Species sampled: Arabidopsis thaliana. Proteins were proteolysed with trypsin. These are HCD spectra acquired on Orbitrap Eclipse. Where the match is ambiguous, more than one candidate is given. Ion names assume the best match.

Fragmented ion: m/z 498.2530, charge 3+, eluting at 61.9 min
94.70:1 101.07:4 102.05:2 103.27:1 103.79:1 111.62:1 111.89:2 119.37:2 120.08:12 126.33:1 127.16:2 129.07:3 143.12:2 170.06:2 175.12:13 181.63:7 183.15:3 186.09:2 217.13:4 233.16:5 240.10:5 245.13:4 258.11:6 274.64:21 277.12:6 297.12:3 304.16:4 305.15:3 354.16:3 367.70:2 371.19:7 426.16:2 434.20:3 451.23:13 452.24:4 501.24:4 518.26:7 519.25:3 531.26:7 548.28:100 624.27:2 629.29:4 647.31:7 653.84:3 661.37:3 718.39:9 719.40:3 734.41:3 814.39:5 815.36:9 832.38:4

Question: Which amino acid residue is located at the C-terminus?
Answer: R (arginine).

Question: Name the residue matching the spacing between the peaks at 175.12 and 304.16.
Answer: Measured gap 129.04 versus residue mass 129.04: a match to glutamate (E).

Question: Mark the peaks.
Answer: 101.07 a(1), 102.05 imm E, 120.08 imm F, 175.12 y(1), 186.09 QG internal, 217.13 PF-CO internal, 240.10 b(2)-H2O, 245.13 PF internal, 258.11 b(2), 274.64 y(4)^2, 277.12 FE internal, 304.16 y(2), 354.16 b(3)-NH3, 371.19 b(3), 434.20 y(3)-NH3, 451.23 y(3), 518.26 b(4), 519.25 ELFE internal, 531.26 y(4)-NH3, 548.28 y(4), 629.29 b(5)-H2O, 647.31 b(5), 661.37 y(5), 718.39 y(6), 815.36 b(7)-NH3, 832.38 b(7)

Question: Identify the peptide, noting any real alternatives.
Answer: QELFEQGLPFER, probability 99%

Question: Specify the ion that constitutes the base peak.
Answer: m/z 548.28 is y(4): the last 4 residues (PFER), charge 1+.

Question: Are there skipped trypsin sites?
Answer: No missed sites.